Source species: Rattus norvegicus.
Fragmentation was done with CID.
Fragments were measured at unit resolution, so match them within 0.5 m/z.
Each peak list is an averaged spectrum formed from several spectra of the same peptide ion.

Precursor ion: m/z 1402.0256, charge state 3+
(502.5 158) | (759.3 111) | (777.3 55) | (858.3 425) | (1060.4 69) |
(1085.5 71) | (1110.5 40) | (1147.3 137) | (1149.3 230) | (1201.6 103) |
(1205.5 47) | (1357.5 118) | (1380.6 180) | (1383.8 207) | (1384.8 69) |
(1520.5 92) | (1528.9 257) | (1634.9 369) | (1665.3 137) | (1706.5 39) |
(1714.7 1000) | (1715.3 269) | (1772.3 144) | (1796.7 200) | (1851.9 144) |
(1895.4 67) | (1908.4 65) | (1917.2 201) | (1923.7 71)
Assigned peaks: 858.3 = y7; 1147.3 = y10 +SSD; 1520.5 = y14; 1634.9 = y15 +N; 1380.6 = y26++; 1714.7 = y33++; 1772.3 = y34++ +D; 777.3 = b8; 1149.3 = b12; 1201.6 = y11-NH3; 759.3 = b8-H2O; 1796.7 = a19
Match: VGEGATFDPFGAPAKPPGQDLLGSFLNTSNASSDPFLQPTR 0.90
Chemical formula: C188H283N49O61